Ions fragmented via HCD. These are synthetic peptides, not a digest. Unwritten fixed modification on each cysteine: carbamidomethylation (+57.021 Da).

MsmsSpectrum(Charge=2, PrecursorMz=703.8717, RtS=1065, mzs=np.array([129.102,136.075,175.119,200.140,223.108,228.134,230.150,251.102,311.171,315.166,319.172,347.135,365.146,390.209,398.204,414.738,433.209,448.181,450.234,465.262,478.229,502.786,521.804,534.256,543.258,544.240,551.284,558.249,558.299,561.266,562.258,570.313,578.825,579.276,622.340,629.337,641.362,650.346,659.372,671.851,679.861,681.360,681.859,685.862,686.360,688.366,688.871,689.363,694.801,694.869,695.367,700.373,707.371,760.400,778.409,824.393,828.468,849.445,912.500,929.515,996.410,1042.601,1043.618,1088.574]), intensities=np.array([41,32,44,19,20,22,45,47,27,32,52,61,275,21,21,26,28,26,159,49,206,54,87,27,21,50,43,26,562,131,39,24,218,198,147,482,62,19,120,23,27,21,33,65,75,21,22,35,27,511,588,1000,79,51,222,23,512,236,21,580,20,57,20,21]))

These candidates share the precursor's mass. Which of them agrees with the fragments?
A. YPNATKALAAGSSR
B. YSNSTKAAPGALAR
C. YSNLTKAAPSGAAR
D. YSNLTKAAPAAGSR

Option D, YSNLTKAAPAAGSR. A count of matched b and y ions gives 2 for A, 7 for B, 20 for C and 22 for D.

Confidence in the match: very strong
Peak labels: y1 175.119; y3 319.172; y4 390.209; y6 558.299; y7 629.337; y8 700.373; y9 828.468; y9++ 414.738; y10 929.515; y10++ 465.262; y11 1042.601; y11++ 521.804; y12++ 578.825; y13++ 622.340; b2 251.102; b3 365.146; b4 478.229; b5 579.276; b6 707.371; b7 778.409; b8 849.445; b11 1088.574; y12-NH3++ 570.313; b3-H2O 347.135; b5-H2O 561.266; b6-H2O 689.363; b7-H2O 760.400; a2 223.108; a4 450.234; a5 551.284; parent-H2O++ 694.869; internal KA 200.140; internal NL 228.134; internal TK 230.150; internal AAPA 311.171; internal SNL 315.166; Y immonium 136.075; parent-H2O++ isotope 695.367